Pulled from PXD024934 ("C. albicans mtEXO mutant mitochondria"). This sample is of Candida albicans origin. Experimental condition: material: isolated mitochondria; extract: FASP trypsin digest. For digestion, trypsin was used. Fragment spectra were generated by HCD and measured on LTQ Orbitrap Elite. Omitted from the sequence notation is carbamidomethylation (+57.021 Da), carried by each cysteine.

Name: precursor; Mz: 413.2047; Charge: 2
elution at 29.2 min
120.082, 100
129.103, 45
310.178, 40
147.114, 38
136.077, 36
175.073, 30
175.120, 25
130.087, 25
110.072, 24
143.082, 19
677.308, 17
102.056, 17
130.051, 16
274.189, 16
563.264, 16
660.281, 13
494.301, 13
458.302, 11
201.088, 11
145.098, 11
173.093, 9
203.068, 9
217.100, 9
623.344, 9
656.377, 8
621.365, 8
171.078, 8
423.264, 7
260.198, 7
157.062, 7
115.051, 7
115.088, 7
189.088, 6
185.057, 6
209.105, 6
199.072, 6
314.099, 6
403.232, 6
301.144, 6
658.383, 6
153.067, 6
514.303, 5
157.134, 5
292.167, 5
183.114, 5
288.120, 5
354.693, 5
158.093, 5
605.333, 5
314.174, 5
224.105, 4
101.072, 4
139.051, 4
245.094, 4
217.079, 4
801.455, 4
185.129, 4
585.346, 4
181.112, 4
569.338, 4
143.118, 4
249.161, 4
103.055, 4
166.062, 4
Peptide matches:
1. DSEAIYK, 99%
Modified residues: none
From protein: NADH-ubiquinone oxidoreductase 78 kDa subunit, mitochondrial (CAALFM_CR10140WA, A0A1D8PU51)
Order not fixed by the main ion series: D1-S2
Assignments: imm(E) (102.06), y1-H2O (129.10), y1-NH3 (130.09), imm(Y) (136.08), y1 (147.11), a2 (175.07), b2-H2O (185.06), b2 (203.07), SEA internal (288.12), y2-H2O (292.17), y2 (310.18), b3-H2O (314.10), EAI internal (314.17), y3 (423.26), y4 (494.30), y5-H2O (605.33), y5 (623.34)